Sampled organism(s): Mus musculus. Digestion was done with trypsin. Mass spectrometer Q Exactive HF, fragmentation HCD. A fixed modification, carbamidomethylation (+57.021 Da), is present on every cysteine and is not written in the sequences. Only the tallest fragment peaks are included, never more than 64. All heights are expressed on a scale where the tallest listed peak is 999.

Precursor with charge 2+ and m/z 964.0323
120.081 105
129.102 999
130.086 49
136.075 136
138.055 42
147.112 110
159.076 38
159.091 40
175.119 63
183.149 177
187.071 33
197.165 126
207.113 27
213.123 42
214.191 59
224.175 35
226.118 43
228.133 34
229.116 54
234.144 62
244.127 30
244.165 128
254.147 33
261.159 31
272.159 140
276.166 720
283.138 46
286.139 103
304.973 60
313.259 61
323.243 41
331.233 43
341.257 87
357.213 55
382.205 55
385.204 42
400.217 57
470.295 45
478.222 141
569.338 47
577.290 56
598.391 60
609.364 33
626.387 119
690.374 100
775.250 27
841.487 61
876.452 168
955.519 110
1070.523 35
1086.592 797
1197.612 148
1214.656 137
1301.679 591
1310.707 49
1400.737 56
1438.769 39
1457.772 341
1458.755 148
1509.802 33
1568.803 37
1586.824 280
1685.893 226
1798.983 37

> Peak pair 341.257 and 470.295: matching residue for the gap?
The spacing comes out at 129.038. That corresponds to glutamate (E), residue mass 129.043.

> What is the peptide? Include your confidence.
KIVEGVSQPIWLVSDTR, probability 0.99

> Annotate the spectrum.
1086.592: y9, 276.166: y2, 1301.679: y11, 1457.772: y13, 1586.824: y14, 1685.893: y15, 876.452: y7, 1197.612: y10-NH3, 478.222: y4, 1214.656: y10, 626.387: b6, 955.519: precursor-NH3(2+), 286.139: VEG internal, 690.374: y6, 341.257: b3, 175.119: y1, 313.259: a3, 841.487: b8, 598.391: a6, 214.191: a2, 1400.737: y12, 577.290: y5, 229.116: VE internal, 470.295: b4, 226.118: QP internal, 385.204: VEGV internal, 323.243: b3-H2O, 159.091: imm. W, 1798.983: y16, 1568.803: y14-H2O, 224.175: b2-H2O, 609.364: b6-NH3, 187.071: EG internal, 244.127: GVS internal
Further peaks fit a co-eluting peptide: SALFAQINQGESITHALK (2+, m/z 964.51): 147.112: y1, 159.076: b2, 272.159: b3, 331.233: y3, 569.338: y5, 1310.707: y12, 1438.769: y13, 1509.802: y14